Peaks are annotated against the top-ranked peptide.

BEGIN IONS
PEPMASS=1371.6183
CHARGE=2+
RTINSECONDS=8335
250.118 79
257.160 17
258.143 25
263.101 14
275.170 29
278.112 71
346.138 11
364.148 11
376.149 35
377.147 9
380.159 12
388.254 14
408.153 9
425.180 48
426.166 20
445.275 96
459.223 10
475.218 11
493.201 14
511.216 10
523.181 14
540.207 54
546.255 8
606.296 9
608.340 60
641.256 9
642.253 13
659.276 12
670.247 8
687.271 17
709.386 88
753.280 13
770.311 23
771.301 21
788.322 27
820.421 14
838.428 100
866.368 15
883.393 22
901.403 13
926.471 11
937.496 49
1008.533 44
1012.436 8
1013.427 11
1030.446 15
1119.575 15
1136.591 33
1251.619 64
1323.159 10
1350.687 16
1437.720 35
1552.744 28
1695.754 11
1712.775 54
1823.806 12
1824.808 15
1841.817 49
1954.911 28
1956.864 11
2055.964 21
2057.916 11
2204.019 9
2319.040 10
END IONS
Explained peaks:
275.170: y2 +QK
388.254: y3 +L
445.275: y4 +G
608.340: y5 +Y
709.386: y6 +T
838.428: y7 +E
937.496: y8 +V
1008.533: y9 +A
1136.591: y10 +Q
1251.619: y11 +D
1350.687: y12 +V
1437.720: y13 +S
1552.744: y14 +D
1712.775: y15 +C(cam)
1841.817: y16 +E
1954.911: y17 +L
2055.964: y18 +T
278.112: b2 +NY
425.180: b3 +F
540.207: b4 +D
687.271: b5 +F
788.322: b6 +T
901.403: b7 +L
1030.446: b8 +E
257.160: y2-18
258.143: y2-17
820.421: y7-18
1119.575: y10-17
1695.754: y15-17
1823.806: y16-18
408.153: b3-17
523.181: b4-17
670.247: b5-17
770.311: b6-18
771.301: b6-17
883.393: b7-18
1012.436: b8-18
1013.427: b8-17
250.118: a2
659.276: a5
263.101: internal FD
346.138: internal DFT-18
364.148: internal DFT
426.166: internal YFD
511.216: internal FDFT
1824.808: y16-18 isotope
Putative peptide: NYFDFTLEC(cam)DSVDQAVETYGLQK
Estimated confidence: almost certain
Other candidates: none in contention
PTMs: carbamidomethylation on C9
Elemental formula: C121H176N28O43S
Mass error: +2.0 ppm
Matched intensity: 87%
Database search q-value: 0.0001
Protein match: Clustered mitochondria protein homolog (Cluh, Q5SW19)
Protein's organism: Mus musculus
Precursor neutral mass: 2741.222 Da
Residues the ladder does not order: N1-Y2, Q22-K23

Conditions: Organisms in this study: Homo sapiens and Mus musculus. Proteolysis: trypsin. Instrument = Q Exactive.